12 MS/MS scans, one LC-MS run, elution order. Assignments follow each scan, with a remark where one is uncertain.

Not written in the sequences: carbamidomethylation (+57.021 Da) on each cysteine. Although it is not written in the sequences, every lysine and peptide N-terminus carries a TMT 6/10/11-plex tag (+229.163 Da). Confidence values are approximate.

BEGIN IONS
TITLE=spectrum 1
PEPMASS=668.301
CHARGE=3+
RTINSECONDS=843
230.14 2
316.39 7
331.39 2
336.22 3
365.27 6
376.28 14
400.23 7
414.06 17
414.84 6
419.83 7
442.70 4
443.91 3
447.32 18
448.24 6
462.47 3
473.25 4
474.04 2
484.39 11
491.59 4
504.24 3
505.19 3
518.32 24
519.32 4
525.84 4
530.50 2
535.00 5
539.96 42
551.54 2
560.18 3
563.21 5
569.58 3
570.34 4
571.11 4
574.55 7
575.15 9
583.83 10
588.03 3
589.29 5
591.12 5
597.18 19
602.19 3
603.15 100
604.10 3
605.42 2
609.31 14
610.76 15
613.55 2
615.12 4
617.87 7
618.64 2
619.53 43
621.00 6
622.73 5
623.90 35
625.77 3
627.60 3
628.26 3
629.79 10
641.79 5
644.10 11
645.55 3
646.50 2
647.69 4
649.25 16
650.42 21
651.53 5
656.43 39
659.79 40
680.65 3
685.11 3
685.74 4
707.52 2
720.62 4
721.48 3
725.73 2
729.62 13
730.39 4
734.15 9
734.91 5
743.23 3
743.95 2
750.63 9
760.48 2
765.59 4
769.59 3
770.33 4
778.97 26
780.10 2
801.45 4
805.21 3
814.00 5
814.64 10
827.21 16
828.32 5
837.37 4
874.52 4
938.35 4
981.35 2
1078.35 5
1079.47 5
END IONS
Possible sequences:
1. SRS(ph)ES(ph)ETSTMAAK	0.55
2. S(ph)RSES(ph)ETSTMAAK	0.35
The site of the modification is ambiguous.
Protein match: Protein ARK2N (ARK2N, Q96B23)
Identified fragments, assuming the first: y1 376.28 | y2 447.32 | y2 13C 448.24 | b2 473.25 | b6-H3PO4^2 484.39 | y3 518.32 | y3 13C 519.32 | b7-NH3^2 or b7-H2O^2 575.15 | b7^2 583.83 | y4 649.25 | b11-H3PO4^2 729.62 | y5 750.63 | b11^2 778.97 | b12^2 814.64 | y6 837.37

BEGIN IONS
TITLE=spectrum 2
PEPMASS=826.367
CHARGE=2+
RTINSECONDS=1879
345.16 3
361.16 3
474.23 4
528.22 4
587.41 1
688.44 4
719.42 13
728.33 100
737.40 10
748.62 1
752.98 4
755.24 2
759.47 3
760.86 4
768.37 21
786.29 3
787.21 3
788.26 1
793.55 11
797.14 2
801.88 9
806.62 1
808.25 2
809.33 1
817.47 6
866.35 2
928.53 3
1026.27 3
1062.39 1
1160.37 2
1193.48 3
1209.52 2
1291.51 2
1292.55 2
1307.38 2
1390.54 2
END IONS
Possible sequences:
1. DGGS(ph)GNS(ph)TIIVSR	0.80
2. DGGS(ph)GNST(ph)IIVSR	0.10
The site of the modification is ambiguous.
Protein match: E3 ubiquitin-protein ligase HUWE1 (HUWE1, Q7Z6Z7)
Identified fragments, assuming the first: b1 345.16 | y3 361.16 | y4 474.23 | b4-H3PO4 528.22 | y5 587.41 | y6 688.44 | b6 797.14 | p-H2O^2 817.47 | b7-H3PO4 866.35 | y9-H3PO4 928.53 | b9-H2O 1160.37 | y12-H3PO4 1209.52 | b10 1291.51 | b11-H3PO4 1292.55 | b11 1390.54

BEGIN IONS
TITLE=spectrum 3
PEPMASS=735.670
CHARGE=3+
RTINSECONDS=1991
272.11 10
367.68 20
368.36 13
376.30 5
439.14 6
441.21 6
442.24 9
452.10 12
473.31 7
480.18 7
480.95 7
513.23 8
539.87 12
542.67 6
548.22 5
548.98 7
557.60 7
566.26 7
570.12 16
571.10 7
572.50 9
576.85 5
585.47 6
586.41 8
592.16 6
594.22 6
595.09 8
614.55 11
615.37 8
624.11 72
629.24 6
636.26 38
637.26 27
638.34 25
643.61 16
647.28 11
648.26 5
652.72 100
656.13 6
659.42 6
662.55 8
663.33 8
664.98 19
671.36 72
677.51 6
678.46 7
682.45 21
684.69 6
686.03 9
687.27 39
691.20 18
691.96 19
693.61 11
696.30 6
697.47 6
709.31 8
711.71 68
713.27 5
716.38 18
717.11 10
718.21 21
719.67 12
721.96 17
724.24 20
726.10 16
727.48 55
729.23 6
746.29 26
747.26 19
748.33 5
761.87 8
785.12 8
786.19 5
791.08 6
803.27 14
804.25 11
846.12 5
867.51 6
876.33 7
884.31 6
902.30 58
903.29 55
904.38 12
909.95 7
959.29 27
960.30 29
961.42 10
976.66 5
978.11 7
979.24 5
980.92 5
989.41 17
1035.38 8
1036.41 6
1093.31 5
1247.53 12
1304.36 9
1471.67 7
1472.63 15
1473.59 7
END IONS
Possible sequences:
1. SSEGGVGVGPGGGDEPPTS(ph)PR	0.90
2. SSEGGVGVGPGGGDEPPT(ph)SPR	0.10
The site of the modification is ambiguous.
PTMs: phosphorylation on S19 | Molecular formula: C85[13C]4H143N25[15N]O37P | Explained intensity: 43% | Protein match: Insulin receptor substrate 2 (IRS2, Q9Y4H2)
Identified fragments, assuming the first: y2 272.11 | y6^2 367.68 | y3 439.14 | y4-H3PO4 442.24 | y4 539.87 | b13^2 or y12-H2O^2 614.55 | y12^2 624.11 | b5-H2O 629.24 | y6-H3PO4 636.26 | b5 647.28 | b5 13C 648.26 | y13^2 or y14-H3PO4^2 652.72 | b14^2 671.36 | y6-NH3 717.11 | a6 718.21 | b15-H2O^2 727.48 | b6 746.29 | b7 803.27 | b8 902.30 | b9 959.29 | y8-H2O 960.30 | y8-H2O 13C 961.42 | y9 1035.38 | y9 13C 1036.41 | b15 1471.67

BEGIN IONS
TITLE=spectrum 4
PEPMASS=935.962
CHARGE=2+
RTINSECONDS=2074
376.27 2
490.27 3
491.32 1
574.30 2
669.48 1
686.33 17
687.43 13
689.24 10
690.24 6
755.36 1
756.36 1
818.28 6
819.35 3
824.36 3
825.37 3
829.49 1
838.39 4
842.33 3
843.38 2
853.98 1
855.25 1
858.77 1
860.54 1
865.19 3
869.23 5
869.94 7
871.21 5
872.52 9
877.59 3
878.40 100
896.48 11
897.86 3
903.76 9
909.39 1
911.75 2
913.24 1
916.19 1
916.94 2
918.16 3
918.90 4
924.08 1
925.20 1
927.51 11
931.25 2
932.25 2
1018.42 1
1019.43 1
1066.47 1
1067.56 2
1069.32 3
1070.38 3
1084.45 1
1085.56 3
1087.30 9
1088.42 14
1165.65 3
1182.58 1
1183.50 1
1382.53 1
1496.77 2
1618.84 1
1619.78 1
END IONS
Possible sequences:
1. SQEDEISS(ph)PVNK	0.95
PTMs: phosphorylation on S8 | Molecular formula: C70[13C]8H130N17[15N]2O31P | Explained intensity: 20% | Protein match: Telomere-associated protein RIF1 (RIF1, Q5UIP0)
Identified fragments: y1 376.27 | y2 490.27 | y4 686.33 | b4 689.24 | b4 13C 690.24 | y5-H3PO4 755.36 | b5 818.28 | b5 13C 819.35 | y6-H3PO4 842.33 | b6 931.25 | b8-H3PO4 1087.30 | y8-NH3 1165.65

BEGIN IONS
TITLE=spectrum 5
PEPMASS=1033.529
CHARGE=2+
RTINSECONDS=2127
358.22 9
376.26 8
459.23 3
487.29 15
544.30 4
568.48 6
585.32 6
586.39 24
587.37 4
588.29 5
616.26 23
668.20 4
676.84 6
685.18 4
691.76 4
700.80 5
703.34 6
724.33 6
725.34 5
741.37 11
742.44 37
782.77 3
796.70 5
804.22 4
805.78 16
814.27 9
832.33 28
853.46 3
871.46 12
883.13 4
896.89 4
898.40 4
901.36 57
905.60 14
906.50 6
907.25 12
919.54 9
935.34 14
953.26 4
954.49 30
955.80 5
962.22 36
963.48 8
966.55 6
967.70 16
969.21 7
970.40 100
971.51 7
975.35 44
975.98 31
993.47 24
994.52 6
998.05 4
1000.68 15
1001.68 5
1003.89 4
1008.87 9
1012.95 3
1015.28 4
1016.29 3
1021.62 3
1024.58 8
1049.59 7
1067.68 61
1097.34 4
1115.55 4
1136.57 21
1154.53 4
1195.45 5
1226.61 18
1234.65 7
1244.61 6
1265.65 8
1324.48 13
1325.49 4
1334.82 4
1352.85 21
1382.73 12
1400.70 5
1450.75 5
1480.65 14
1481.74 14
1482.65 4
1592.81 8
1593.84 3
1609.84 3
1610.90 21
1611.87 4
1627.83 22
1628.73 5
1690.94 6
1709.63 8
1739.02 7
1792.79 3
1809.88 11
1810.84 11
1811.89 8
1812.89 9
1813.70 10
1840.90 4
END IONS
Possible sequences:
1. QEESES(ph)PVERPLK	0.99
PTMs: phosphorylation on S6 | Molecular formula: C80[13C]8H147N20[15N]2O32P | Explained intensity: 51% | Protein match: SRSF protein kinase 1 (SRPK1, Q96SB4)
Identified fragments: b1 358.22 | y1 376.26 | a2 459.23 | b2 487.29 | y3 586.39 | y3 13C 587.37 | a3 588.29 | b3 616.26 | y10-H3PO4^2 676.84 | b10-H3PO4^2 691.76 | b4 703.34 | y4 742.44 | b5-H2O 814.27 | b5 832.33 | y5-H2O 853.46 | y5 871.46 | b6-H3PO4 901.36 | y6 970.40 | y6 13C 971.51 | p-H2O^2 1024.58 | y7-H2O 1049.59 | y7 1067.68 | y8-H3PO4 1136.57 | b8 1195.45 | b9-H3PO4 1226.61 | y8 1234.65 | y9-H3PO4 1265.65 | b9 1324.48 | b9 13C 1325.49 | y10-H3PO4 1352.85 | b10-H3PO4 1382.73 | y10 1450.75 | b10 1480.65 | b12-H3PO4 1592.81 | b12-H3PO4 13C 1593.84 | y12-H3PO4 1610.90 | y12-H3PO4 13C 1611.87

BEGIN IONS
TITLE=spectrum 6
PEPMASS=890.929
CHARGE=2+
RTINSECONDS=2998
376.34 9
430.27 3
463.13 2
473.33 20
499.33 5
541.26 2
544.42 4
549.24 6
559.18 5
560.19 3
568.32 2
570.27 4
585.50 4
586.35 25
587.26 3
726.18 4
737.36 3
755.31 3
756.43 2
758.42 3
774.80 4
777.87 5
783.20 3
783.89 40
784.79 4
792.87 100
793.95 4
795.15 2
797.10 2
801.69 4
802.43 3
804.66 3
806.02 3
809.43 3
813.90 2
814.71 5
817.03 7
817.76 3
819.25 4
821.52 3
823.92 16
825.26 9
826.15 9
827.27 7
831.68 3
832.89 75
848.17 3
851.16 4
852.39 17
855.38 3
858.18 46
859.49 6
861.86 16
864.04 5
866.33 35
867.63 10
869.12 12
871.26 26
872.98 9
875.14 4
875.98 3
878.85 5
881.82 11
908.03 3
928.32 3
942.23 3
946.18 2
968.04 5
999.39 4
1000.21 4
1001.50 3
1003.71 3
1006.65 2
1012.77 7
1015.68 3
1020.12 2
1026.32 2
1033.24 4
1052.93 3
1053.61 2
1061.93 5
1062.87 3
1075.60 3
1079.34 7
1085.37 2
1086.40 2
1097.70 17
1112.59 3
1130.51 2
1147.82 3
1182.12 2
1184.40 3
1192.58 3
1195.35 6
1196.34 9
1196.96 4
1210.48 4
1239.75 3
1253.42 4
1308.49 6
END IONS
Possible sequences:
1. TVS(ph)ASS(ph)TGDLPK	0.80
2. TVS(ph)AS(ph)STGDLPK	0.10
3. T(ph)VSASS(ph)TGDLPK	0.05
The site of the modification is ambiguous.
Protein match: SRSF protein kinase 2 (SRPK2, P78362)
Identified fragments, assuming the first: y1 376.34 | y2 473.33 | b3-H3PO4 499.33 | b4-H3PO4 570.27 | y3 586.35 | y3 13C 587.26 | b5-H2O 737.36 | b5 755.31 | y5 758.42 | y6 859.49 | p-H2O^2 881.82 | y8-H3PO4 1015.68 | b9 1195.35 | b10-H3PO4 1210.48 | b10 1308.49

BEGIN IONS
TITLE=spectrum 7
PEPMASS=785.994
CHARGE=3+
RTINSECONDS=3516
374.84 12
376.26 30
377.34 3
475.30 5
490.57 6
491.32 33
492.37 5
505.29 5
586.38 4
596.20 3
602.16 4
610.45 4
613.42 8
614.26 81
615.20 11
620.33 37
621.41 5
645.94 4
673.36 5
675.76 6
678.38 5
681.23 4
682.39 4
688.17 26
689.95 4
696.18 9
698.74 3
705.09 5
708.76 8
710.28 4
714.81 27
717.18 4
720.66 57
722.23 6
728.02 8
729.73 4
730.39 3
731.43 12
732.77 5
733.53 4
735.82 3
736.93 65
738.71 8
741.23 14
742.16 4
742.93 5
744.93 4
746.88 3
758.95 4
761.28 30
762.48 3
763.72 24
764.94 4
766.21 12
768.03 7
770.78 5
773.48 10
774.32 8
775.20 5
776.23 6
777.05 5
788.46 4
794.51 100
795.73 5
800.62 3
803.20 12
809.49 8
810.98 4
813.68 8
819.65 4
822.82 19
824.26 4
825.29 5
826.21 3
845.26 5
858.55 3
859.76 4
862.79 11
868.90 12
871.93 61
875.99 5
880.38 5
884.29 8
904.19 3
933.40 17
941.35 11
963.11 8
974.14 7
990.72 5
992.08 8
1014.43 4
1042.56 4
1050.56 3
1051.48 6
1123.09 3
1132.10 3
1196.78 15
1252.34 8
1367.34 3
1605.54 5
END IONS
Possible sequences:
1. VDGIPNDS(ph)SDS(ph)EMEDK	0.55
2. VDGIPNDS(ph)S(ph)DSEMEDK	0.30
3. VDGIPNDSS(ph)DS(ph)EMEDK	0.10
The site of the modification is ambiguous.
Protein match: 3'-5' RNA helicase YTHDC2 (YTHDC2, Q9H6S0)
Identified fragments, assuming the first: y1 376.26 | y1 13C 377.34 | y6-H3PO4^2 475.30 | y2 491.32 | y2 13C 492.37 | b8-H3PO4^2 505.29 | b4 614.26 | b4 13C 615.20 | y3 620.33 | y3 13C 621.41 | b11-H3PO4^2 689.95 | y9^2 708.76 | y10^2 766.21 | b12-H2O^2 794.51 | b12^2 803.20 | y12-H3PO4^2 822.82 | y12-H2O^2 862.79 | b13^2 868.90 | y12^2 871.93 | y5 880.38 | b14-H3PO4^2 884.29 | b14^2 933.40 | y15^2 1014.43 | b12 1605.54

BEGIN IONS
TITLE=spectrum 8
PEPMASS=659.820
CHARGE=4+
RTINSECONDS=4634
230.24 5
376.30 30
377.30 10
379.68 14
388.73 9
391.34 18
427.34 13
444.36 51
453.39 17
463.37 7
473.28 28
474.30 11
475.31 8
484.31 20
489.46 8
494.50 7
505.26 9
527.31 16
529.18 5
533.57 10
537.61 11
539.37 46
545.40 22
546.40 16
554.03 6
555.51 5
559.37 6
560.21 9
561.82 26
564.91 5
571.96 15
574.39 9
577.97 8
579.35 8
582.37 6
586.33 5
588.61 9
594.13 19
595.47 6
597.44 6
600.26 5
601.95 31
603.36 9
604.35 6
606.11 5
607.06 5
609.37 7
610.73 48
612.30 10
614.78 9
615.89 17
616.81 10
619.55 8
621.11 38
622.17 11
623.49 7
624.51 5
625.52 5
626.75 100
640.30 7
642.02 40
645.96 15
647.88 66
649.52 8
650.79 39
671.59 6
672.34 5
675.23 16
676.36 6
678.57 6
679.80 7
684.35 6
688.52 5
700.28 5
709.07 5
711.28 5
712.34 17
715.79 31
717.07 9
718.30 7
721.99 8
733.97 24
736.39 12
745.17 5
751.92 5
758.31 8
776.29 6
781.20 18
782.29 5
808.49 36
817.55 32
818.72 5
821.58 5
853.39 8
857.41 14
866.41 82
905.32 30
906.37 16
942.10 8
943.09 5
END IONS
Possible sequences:
1. SGTAETEPVEQDSS(ph)QPSLPLVR	0.50
2. SGTAETEPVEQDS(ph)SQPSLPLVR	0.40
The site of the modification is ambiguous.
Protein match: TP53-binding protein 1 (TP53BP1, Q12888)
Identified fragments, assuming the first: y7^2 391.34 | y4 484.31 | y5 597.44 | b5 675.23 | b5 13C 676.36 | y6 684.35 | b6-H2O 758.31 | b6 776.29 | b13^2 or y7 781.20 | y15-H3PO4^2 or y14^2 817.55 | y15^2 866.41 | b7 905.32 | b7 13C 906.37

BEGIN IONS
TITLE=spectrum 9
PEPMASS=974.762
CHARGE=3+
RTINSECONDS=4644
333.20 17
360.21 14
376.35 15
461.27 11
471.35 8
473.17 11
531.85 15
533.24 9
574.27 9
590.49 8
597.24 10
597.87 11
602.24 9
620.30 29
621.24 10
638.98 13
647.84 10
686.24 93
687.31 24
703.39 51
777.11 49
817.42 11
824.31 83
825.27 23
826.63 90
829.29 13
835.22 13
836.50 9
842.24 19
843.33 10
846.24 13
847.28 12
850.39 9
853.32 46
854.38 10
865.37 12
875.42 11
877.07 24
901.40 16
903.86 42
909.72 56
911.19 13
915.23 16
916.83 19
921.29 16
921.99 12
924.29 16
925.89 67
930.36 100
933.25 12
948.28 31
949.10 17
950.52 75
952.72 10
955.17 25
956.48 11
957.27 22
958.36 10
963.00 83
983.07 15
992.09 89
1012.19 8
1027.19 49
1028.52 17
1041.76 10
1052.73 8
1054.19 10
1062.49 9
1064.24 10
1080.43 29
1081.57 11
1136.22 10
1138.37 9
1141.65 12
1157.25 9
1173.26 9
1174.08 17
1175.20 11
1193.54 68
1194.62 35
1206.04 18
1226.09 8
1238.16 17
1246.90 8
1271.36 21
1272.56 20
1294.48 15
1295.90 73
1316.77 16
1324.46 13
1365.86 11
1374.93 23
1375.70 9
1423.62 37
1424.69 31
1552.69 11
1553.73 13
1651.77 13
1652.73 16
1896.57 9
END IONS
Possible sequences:
1. ESSSPESFITEEVDESSS(ph)PQQGTR	0.95
PTMs: phosphorylation on S18 | Molecular formula: C114[13C]4H186N30[15N]O53P | Explained intensity: 45% | Protein match: E3 ubiquitin-protein ligase MGRN1 (MGRN1, O60291)
Identified fragments: y3 333.20 | y4 461.27 | b3 533.24 | b4-H2O 602.24 | b4 620.30 | b4 13C 621.24 | y6 686.24 | y6 13C 687.31 | b12^2 777.11 | b13-H2O^2 817.42 | b13^2 826.63 | b6 846.24 | y7 853.32 | y7 13C 854.38 | y15^2 865.37 | y16^2 921.99 | b7 933.25 | b15^2 948.28 | b16-H2O^2 983.07 | b16^2 992.09 | y9 1027.19 | b8-H2O 1062.49 | b8 1080.43 | b8 13C 1081.57 | y10-H2O 1138.37 | b9 1193.54 | b9 13C 1194.62 | y11 1271.36 | b10 1294.48 | b21^2 1295.90 | b22^2 1324.46 | b11 1423.62 | b11 13C 1424.69 | b12 1552.69 | b12 13C 1553.73 | b13 1651.77 | b13 13C 1652.73

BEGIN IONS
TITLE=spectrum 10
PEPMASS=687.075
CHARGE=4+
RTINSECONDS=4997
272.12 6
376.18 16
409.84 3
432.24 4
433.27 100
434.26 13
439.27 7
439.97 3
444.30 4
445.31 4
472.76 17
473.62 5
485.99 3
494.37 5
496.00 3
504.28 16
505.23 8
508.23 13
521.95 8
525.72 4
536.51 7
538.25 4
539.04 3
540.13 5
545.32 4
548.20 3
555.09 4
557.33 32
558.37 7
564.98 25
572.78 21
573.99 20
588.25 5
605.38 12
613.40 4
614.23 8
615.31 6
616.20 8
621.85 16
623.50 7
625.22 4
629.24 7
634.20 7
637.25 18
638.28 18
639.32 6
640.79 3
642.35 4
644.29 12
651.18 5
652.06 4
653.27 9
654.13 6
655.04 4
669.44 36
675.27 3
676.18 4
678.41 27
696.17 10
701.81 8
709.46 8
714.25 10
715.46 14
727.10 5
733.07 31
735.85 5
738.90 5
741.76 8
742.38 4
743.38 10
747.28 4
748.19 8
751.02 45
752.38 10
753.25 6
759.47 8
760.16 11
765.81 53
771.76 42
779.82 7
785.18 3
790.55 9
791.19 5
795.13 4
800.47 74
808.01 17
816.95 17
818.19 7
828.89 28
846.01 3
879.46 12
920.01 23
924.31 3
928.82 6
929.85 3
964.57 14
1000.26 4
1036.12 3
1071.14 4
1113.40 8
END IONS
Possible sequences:
1. GDS(ph)EEASGAEEEVGTVAAAATAGK	0.85
2. GDSEEAS(ph)GAEEEVGTVAAAATAGK	0.15
The site of the modification is ambiguous.
PTMs: phosphorylation on S3 | Molecular formula: C104[13C]8H184N27[15N]2O48P | Explained intensity: 40% | Protein match: Sal-like protein 2 (SALL2, Q9Y467)
Identified fragments, assuming the first: y1 376.18 | y2 433.27 | y2 13C 434.26 | y3 504.28 | b9^2 557.33 | y4 605.38 | b10^2 621.85 | b12-H3PO4^2 701.81 | y14-H2O^2 743.38 | y6 747.28 | b12^2 751.02 | y14^2 752.38 | b13^2 800.47 | y15-H2O^2 808.01 | y15^2 816.95 | b14^2 828.89 | b15^2 879.46 | b16-H2O^2 920.01 | b17^2 964.57 | b9 1113.40

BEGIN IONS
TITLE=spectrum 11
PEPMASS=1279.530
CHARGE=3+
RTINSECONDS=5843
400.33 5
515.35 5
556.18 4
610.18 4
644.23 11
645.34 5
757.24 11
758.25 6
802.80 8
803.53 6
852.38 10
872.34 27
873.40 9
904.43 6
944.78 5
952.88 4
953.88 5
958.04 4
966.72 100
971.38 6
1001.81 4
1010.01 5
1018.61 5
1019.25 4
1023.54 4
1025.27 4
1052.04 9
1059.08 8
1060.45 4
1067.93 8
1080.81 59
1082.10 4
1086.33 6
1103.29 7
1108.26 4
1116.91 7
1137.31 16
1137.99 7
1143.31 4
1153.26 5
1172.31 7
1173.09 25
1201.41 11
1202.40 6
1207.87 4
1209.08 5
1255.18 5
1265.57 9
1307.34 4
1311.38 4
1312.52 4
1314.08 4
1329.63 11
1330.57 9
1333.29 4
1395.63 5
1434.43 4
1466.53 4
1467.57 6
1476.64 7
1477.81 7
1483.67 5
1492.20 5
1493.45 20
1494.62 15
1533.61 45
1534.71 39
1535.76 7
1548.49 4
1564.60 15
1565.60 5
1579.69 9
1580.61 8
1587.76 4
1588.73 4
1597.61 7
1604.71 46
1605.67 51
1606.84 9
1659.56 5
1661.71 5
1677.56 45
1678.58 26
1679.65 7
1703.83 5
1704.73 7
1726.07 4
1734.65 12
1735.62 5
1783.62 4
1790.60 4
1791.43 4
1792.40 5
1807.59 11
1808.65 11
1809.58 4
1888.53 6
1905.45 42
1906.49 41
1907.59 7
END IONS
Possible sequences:
1. AAQQDS(ph)DS(ph)DGEALGGNPMVAGFQDDVDLEDQPR	0.99
PTMs: phosphorylation on S6 and phosphorylation on S8 | Molecular formula: C148[13C]4H237N42[15N]O67P2S | Explained intensity: 71% | Protein match: Rab-like protein 6 (RABL6, Q3YEC7)
Identified fragments: y3 400.33 | y4 515.35 | y5 644.23 | y5 13C 645.34 | y6 757.24 | y6 13C 758.25 | y15^2 852.38 | y7 872.34 | y7 13C 873.40 | b16-H3PO4^2 904.43 | b17-H3PO4^2 952.88 | y17^2 966.72 | y8 971.38 | b17^2 1001.81 | y18^2 1023.54 | b7 1025.27 | y19^2 1052.04 | y20^2 1080.81 | y9 1086.33 | b19^2 1116.91 | y21^2 1137.31 | y10 1201.41 | y10 13C 1202.40 | y24^2 1265.57 | b9 1307.34 | y11 1329.63 | y11 13C 1330.57 | b12-H3PO4 1466.53 | y12 1476.64 | y12 13C 1477.81 | b11 1493.45 | b11 13C 1494.62 | y13 1533.61 | y13 13C 1534.71 | b12 1564.60 | b12 13C 1565.60 | b13-H3PO4 1579.69 | b13-H3PO4 13C 1580.61 | y14 1604.71 | b13-H2O 1659.56 | b29^2 1661.71 | b13 1677.56 | b13 13C 1678.58 | y15 1703.83 | b14 1734.65 | b14 13C 1735.62 | b16-H3PO4 1807.59 | b16-H3PO4 13C 1808.65 | b16 1905.45 | b16 13C 1906.49

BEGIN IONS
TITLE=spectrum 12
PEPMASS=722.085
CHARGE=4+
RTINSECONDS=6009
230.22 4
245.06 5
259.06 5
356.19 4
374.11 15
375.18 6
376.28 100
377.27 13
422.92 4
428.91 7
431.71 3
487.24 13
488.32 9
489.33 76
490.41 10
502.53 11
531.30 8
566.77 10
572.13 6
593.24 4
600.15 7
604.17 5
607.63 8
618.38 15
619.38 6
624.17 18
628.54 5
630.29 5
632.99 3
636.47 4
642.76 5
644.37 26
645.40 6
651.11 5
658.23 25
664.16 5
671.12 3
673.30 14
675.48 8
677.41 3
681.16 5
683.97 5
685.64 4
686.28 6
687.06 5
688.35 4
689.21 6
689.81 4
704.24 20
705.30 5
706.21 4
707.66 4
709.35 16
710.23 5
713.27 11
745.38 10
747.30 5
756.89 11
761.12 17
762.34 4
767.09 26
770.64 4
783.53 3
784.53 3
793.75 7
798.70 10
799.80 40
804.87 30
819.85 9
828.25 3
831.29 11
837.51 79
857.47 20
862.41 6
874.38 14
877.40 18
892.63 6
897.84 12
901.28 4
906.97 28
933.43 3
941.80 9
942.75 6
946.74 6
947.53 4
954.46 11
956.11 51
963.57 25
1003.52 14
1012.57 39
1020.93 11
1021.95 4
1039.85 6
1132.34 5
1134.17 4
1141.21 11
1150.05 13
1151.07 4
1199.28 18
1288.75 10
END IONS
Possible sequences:
1. TSLITEEEDS(ph)TS(ph)EVLDEELK	0.65
2. TSLITEEEDST(ph)S(ph)EVLDEELK	0.25
3. TSLITEEEDS(ph)T(ph)SEVLDEELK	0.05
The site of the modification is ambiguous.
Protein match: Soluble lamin-associated protein of 75 kDa (FAM169A, Q9Y6X4)
Identified fragments, assuming the first: y4^2 374.11 | y1 376.28 | y1 13C 377.27 | y5^2 431.71 | y2 489.33 | y2 13C 490.41 | b3 531.30 | b8^2 566.77 | y3 618.38 | y3 13C 619.38 | b4 644.37 | b4 13C 645.40 | b11-H3PO4^2 709.35 | b5 745.38 | y11^2 819.85 | b13-H3PO4^2 or b6-NH3 857.47 | y5 862.41 | b6 874.38 | y12^2 877.40 | y13^2 941.80 | b14^2 956.11 | b15-H3PO4^2 963.57 | b7 1003.52 | b15^2 1012.57 | b16-H3PO4^2 1020.93 | b18-H3PO4^2 1150.05 | b18^2 1199.28

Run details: organism=Homo sapiens. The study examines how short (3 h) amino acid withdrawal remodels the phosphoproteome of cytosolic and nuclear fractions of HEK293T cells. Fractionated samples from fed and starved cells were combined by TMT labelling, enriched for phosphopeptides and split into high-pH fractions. Proteins were subjected to digestion with trypsin. Acquisition: CID on Orbitrap Fusion Lumos. Fragments were measured at unit resolution, so match them within 0.5 m/z.